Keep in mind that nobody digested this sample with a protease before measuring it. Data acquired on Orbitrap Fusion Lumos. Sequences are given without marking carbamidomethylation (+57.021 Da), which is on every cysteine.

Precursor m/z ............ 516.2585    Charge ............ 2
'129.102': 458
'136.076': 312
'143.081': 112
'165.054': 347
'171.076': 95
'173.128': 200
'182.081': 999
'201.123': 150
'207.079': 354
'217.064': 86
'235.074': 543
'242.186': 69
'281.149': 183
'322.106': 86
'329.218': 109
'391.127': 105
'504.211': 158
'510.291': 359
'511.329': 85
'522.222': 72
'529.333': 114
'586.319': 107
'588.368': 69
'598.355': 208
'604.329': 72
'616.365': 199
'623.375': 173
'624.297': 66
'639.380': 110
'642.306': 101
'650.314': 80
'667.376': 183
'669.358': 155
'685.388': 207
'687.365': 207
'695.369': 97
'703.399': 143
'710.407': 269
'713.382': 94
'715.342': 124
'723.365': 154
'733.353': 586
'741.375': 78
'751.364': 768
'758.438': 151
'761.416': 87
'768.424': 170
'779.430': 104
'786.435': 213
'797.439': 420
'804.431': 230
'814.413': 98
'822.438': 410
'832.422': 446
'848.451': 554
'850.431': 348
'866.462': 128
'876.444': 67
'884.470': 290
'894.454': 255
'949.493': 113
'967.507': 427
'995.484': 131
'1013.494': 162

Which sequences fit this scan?
M[+15.9949]SSSIKTVY, secure, 99%

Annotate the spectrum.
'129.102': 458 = unknown
'136.076': 312 = Imm-Y
'143.081': 112 = unknown
'165.054': 347 = unknown
'171.076': 95 = b2-CH4SO
'173.128': 200 = int. SI-CO
'182.081': 999 = y1
'201.123': 150 = int. SI
'207.079': 354 = a2
'217.064': 86 = b2-H2O
'235.074': 543 = b2
'242.186': 69 = int. IK
'281.149': 183 = y2
'322.106': 86 = b3
'329.218': 109 = int. SIK
'391.127': 105 = b4-H2O
'504.211': 158 = b5-H2O
'510.291': 359 = y4
'511.329': 85 = unknown
'522.222': 72 = b5
'529.333': 114 = unknown
'586.319': 107 = b6-CH4SO
'588.368': 69 = unknown
'598.355': 208 = unknown
'604.329': 72 = unknown
'616.365': 199 = unknown
'623.375': 173 = y5
'624.297': 66 = unknown
'639.380': 110 = unknown
'642.306': 101 = unknown
'650.314': 80 = b6
'667.376': 183 = unknown
'669.358': 155 = unknown
'685.388': 207 = unknown
'687.365': 207 = b7-CH4SO
'695.369': 97 = unknown
'703.399': 143 = unknown
'710.407': 269 = y6
'713.382': 94 = unknown
'715.342': 124 = unknown
'723.365': 154 = a7
'733.353': 586 = b7-H2O
'741.375': 78 = unknown
'751.364': 768 = b7
'758.438': 151 = unknown
'761.416': 87 = unknown
'768.424': 170 = unknown
'779.430': 104 = y7-H2O
'786.435': 213 = b8-CH4SO
'797.439': 420 = y7
'804.431': 230 = unknown
'814.413': 98 = unknown
'822.438': 410 = a8
'832.422': 446 = b8-H2O
'848.451': 554 = unknown
'850.431': 348 = b8
'866.462': 128 = y8-H2O
'876.444': 67 = unknown
'884.470': 290 = y8
'894.454': 255 = unknown
'949.493': 113 = unknown
'967.507': 427 = unknown
'995.484': 131 = unknown
'1013.494': 162 = unknown